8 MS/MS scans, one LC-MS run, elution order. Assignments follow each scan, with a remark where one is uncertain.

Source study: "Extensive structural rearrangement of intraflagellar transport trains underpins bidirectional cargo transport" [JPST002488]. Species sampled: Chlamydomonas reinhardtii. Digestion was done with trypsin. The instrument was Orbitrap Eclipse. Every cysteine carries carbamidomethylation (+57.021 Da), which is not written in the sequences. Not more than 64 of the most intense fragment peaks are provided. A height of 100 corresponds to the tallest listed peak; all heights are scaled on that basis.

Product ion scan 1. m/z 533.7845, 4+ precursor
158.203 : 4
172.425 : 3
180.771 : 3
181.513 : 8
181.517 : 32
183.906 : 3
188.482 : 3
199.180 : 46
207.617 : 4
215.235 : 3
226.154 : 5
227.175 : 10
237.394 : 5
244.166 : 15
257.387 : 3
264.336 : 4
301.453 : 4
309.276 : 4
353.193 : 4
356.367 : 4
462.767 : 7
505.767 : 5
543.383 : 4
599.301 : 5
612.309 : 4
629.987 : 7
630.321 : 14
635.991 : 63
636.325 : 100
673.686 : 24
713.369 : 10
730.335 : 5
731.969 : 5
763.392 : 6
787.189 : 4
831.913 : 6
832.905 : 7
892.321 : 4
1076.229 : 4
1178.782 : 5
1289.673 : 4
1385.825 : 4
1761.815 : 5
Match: LIGSVHTHAYEERPGAVAPK
How sure: 90%
Close rivals: -
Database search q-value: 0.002
Fragment assignments: 636.325 y18³⁺+i, 635.991 y18³⁺, 199.180 a2, 673.686 y19³⁺, 244.166 y2, 630.321 b18³⁺, 227.175 b2, 462.767 y9²⁺, 763.392 y14²⁺, 226.154 y2-H2O

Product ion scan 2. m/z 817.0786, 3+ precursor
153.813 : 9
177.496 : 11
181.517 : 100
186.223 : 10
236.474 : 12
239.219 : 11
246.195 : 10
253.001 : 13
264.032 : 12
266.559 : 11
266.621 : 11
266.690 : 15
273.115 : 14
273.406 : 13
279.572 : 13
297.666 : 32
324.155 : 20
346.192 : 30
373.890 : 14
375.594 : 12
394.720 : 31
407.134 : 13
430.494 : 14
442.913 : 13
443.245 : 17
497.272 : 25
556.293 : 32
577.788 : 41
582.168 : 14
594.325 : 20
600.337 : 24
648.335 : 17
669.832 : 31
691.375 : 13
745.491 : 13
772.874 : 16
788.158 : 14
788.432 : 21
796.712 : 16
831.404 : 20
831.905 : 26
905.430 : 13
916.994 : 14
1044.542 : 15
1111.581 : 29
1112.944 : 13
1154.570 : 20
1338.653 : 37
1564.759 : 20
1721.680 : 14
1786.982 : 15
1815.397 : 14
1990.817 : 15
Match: KPEAAPPPPPEPSPDDNLPQDIK
How sure: 90%
Close rivals: -
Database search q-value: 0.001
Fragment assignments: 577.788 y10²⁺, 1338.653 y12, 297.666 b6²⁺, 556.293 b11²⁺, 394.720 b8²⁺, 669.832 y12²⁺, 346.192 b7²⁺, 1111.581 b11, 831.905 y15²⁺+i, 497.272 b5, 600.337 y5, 788.432 b8, 831.404 y15²⁺, 1154.570 y10, 324.155 PPE internal, 594.325 b6, 1564.759 y14, 443.245 b9²⁺, 648.335 b13²⁺, 691.375 b7

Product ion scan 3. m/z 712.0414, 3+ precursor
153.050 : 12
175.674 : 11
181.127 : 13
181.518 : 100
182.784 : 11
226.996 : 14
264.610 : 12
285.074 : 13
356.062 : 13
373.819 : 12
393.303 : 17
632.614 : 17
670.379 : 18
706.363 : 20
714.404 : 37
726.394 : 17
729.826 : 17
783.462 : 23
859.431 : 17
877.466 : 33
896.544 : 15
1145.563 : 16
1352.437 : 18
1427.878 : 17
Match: LKEAVEIINSCYPEEIVK
How sure: 90%
Close rivals: -
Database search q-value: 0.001
Fragment assignments: 714.404 y6, 877.466 y7, 783.462 b7, 706.363 parent-NH3³⁺, 670.379 b6, 896.544 b8

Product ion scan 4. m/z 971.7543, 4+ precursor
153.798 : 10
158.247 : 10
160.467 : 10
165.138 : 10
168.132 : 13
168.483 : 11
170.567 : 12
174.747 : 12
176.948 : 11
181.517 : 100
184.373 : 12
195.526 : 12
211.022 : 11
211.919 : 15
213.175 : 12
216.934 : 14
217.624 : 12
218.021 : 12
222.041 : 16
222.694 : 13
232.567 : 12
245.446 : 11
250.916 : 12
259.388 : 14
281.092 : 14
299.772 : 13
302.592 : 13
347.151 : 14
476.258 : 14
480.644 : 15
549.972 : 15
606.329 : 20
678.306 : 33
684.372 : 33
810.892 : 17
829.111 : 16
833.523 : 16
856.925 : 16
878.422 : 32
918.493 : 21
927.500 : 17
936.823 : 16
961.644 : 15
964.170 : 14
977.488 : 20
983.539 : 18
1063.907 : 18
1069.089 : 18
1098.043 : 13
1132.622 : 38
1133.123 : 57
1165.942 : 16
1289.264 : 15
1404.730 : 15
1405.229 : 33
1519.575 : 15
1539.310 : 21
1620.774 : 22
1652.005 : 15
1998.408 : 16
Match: RLRPESAVSAAASAPSLTSLLGQPASSSDVVSISEASER
How sure: 60%
Close rivals: -
Fragment assignments: 1133.123 b23²⁺+i, 1132.622 b23²⁺, 1405.229 b29²⁺+i, 678.306 y6, 684.372 b14²⁺, 878.422 y8, 1620.774 y16, 918.493 b19-NH3²⁺, 977.488 y9, 983.539 b20²⁺, 810.892 y16²⁺, 936.823 b29³⁺, 1404.730 b29²⁺

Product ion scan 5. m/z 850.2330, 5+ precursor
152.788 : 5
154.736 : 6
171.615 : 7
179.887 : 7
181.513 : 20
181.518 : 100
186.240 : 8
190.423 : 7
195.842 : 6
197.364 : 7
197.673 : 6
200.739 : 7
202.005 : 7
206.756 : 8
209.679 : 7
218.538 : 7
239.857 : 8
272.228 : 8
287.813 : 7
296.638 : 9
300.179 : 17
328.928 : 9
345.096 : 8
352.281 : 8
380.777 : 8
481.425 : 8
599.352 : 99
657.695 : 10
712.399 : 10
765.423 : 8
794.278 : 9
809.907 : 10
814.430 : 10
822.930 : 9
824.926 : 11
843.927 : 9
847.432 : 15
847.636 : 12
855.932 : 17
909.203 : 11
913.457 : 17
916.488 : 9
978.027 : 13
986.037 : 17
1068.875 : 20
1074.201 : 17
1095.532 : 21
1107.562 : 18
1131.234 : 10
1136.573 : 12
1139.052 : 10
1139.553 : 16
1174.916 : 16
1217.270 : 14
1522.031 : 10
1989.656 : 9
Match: KGVELNAFGLEEYKMPYGYSPLLVAHPDTVSNQPEVVR
How sure: 60%
Close rivals: -
Fragment assignments: 599.352 y5, 1095.532 b19²⁺, 986.037 y18²⁺, 1074.201 b29³⁺, 300.179 y5²⁺, 1139.553 b20²⁺+i, 657.695 y18³⁺, 712.399 b7, 1139.052 b20²⁺, 916.488 b9

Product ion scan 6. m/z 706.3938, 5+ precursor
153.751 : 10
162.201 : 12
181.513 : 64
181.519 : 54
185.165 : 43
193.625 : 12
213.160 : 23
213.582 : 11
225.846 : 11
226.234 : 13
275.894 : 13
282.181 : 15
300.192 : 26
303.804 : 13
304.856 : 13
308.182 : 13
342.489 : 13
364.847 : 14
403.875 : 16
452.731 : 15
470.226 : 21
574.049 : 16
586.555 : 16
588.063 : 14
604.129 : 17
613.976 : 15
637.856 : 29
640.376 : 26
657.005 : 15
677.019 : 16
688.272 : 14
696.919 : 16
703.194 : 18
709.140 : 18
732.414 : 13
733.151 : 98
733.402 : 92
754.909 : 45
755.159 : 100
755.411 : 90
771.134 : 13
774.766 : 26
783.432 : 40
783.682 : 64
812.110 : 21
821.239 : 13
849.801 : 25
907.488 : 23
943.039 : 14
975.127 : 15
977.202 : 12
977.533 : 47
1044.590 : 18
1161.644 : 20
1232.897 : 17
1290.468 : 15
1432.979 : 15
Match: LVSVISPLGDPQPHLTCLAHIVSLEPLARPAAR
How sure: 90%
Close rivals: -
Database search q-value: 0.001
Fragment assignments: 185.165 a2, 783.432 b22³⁺, 774.766 y21³⁺, 640.376 y12²⁺, 300.192 b3, 849.801 y23³⁺, 213.160 b2, 1161.644 y21²⁺, 1044.590 y19²⁺, 696.919 y13²⁺, 282.181 b3-H2O, 977.202 y27³⁺

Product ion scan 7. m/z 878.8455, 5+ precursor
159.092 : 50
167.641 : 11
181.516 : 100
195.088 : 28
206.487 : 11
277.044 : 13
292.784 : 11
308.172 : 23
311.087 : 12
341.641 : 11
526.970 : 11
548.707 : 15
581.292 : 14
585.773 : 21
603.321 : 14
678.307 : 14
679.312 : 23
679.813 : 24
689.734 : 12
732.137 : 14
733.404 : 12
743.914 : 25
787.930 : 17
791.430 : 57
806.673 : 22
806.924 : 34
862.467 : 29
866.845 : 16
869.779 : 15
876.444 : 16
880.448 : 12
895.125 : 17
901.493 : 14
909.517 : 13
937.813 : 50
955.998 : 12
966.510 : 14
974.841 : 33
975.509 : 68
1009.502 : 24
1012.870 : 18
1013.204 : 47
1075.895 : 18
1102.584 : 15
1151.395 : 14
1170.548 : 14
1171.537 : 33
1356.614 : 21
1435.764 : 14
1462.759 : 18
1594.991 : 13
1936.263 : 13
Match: GHLYSGVAPLHAALVSLNQLCAHVGDQLLWCM[Oxidation]APLSEAFK
How sure: 60%
Close rivals: -
Fragment assignments: 791.430 y7, 159.092 immonium W, 974.841 b28³⁺, 862.467 y8, 195.088 b2, 743.914 b15²⁺, 1009.502 y9, 308.172 b3, 581.292 y5, 678.307 y11²⁺

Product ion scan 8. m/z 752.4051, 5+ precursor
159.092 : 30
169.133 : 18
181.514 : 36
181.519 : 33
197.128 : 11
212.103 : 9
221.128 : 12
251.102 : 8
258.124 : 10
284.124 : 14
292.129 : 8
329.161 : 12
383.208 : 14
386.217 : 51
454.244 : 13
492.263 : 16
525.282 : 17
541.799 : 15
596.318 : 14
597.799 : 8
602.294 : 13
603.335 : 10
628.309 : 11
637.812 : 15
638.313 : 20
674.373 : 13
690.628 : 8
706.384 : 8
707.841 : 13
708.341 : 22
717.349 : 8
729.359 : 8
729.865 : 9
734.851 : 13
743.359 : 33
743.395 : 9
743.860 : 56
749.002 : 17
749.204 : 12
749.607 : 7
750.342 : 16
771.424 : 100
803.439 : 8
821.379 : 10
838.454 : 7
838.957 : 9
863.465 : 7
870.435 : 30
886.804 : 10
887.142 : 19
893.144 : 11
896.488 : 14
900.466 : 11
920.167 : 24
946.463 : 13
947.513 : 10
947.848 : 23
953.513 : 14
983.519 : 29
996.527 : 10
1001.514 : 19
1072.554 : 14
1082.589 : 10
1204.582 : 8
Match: TFLHELELVFTVPHLEKDPLVEVATEPADLLDK
How sure: 90%
Close rivals: -
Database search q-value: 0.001
Fragment assignments: 771.424 y7, 386.217 y7²⁺, 870.435 b7, 983.519 b8, 1001.514 y9, 749.002 parent-NH3⁵⁺, 492.263 b8²⁺, 541.799 b9²⁺, 284.124 PAD internal, 1072.554 y10, 953.513 b16²⁺, 674.373 y6, 749.204 parent-NH3⁵⁺+i, 221.128 a2, 900.466 y8, 628.309 b5, 603.335 y5, 1082.589 b9, 996.527 b26³⁺, 706.384 b12-H2O²⁺